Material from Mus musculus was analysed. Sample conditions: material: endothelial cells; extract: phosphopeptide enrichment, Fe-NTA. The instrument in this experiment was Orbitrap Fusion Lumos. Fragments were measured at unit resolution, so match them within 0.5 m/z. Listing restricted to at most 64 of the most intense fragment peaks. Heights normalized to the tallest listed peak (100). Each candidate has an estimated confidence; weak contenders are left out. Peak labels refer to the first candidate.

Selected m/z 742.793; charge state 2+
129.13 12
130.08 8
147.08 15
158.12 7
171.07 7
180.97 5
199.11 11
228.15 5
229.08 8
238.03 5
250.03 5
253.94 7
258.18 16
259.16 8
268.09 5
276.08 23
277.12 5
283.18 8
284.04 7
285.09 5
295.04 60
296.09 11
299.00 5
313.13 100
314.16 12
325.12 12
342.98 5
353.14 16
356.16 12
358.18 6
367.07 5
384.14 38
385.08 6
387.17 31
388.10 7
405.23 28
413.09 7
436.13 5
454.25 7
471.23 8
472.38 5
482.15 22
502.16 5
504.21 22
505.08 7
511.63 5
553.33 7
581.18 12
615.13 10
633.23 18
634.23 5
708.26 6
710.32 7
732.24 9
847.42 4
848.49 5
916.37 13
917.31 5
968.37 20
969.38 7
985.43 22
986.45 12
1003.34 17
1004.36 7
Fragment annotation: 147.08: y1 +K, 276.08: y2 +E, 405.23: y3 +E, 504.21: y4 +V, 633.23: y5 +E, 732.24: y6 +V, 847.42: y7 +D, 199.11: b2 +[Ammonia-loss]-QS, 313.13: b3 +N, 384.14: b4 +A, 471.23: b5 +S, 129.13: y1-18, 258.18: y2-18, 387.17: y3-18, 916.37: y8-98, 1003.34: y9-98, 180.97: b2-18, 295.04: b3-18, 367.07: b4-17, 454.25: b5-17, 171.07: a2, 356.16: a4, 385.08: b4 isotope, 505.08: y4 isotope, 634.23: y5 isotope, 917.31: y8-98 isotope, 1004.36: y9-98 isotope
Best candidate: [Ammonia-loss]-QSNASS[Phospho]DVEVEEK (0.98)
Mods: ammonia loss on the N-terminus and phosphorylation on S6 | Elemental formula: C56H90N15O30P | Intensity explained: 61% | Cleavages seen: 11 of 12 | Protein: PC4 and SFRS1-interacting protein (Psip1, Q99JF8) | Protein positions: 101-113